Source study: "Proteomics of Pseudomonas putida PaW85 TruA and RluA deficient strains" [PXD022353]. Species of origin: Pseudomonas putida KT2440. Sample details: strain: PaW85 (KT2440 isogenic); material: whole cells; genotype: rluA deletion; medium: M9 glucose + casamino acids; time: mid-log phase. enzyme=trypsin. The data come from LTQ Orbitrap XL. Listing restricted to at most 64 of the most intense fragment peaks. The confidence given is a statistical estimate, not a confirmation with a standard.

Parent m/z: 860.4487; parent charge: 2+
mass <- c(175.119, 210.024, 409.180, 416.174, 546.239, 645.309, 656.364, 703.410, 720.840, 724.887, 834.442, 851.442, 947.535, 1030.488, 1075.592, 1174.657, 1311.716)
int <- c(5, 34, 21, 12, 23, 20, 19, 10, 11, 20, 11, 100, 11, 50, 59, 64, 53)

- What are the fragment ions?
  175.119 → y1 +R
703.410 → y7
834.442 → y8 +M
947.535 → y9 +L
1075.592 → y10 +Q
1174.657 → y11 +V
1311.716 → y12 +H
656.364 → y12++
724.887 → y13++ +H
409.180 → b4
546.239 → b5 +H
645.309 → b6 +V
851.442 → parent-H2O++

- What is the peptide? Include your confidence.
  EAAHHVQLMGSGTILR [firm]